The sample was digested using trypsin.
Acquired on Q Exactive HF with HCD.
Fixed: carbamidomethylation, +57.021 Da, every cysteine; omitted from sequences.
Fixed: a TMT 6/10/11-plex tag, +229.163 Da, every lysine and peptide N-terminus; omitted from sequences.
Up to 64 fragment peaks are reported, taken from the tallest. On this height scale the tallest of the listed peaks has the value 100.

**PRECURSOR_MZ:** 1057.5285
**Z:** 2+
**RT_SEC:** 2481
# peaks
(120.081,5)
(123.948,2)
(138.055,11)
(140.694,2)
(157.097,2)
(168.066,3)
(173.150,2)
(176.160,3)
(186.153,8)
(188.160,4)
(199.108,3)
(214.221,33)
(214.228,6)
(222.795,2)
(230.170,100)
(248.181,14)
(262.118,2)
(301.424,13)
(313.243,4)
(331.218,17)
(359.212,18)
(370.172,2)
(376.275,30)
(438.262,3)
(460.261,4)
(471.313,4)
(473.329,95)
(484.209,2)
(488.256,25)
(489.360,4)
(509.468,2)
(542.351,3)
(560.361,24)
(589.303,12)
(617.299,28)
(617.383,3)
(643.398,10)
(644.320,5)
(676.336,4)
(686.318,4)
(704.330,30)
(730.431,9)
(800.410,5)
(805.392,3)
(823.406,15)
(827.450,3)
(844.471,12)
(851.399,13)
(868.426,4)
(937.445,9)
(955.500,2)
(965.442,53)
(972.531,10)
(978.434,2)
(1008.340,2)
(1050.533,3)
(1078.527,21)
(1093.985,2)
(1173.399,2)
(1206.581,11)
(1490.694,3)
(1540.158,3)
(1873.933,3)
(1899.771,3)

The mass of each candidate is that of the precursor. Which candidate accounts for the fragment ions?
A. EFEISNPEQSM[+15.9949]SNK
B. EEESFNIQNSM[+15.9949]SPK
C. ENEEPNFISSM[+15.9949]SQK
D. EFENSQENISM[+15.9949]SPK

EEESFNIQNSM[+15.9949]SPK, choice B. b and y ions matched: 2 for A, 11 for B, 2 for C and 4 for D.

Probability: 99%
Identified fragments: 120.081 -> imm F, 230.170 -> cleaved tag, 262.118 -> int FN, 331.218 -> a1, 359.212 -> b1, 376.275 -> y1, 460.261 -> a2, 473.329 -> y2, 488.256 -> b2, 542.351 -> y3-H2O, 560.361 -> y3, 589.303 -> a3, 617.299 -> b3, 643.398 -> y4-CH4SO, 676.336 -> a4, 686.318 -> b4-H2O, 704.330 -> b4, 730.431 -> y5-CH4SO, 805.392 -> y12-NH3++, 823.406 -> a5, 844.471 -> y6-CH4SO, 851.399 -> b5, 937.445 -> a6, 965.442 -> b6, 972.531 -> y7-CH4SO, 1050.533 -> a7, 1078.527 -> b7, 1206.581 -> b8, 1490.694 -> b11-CH4SO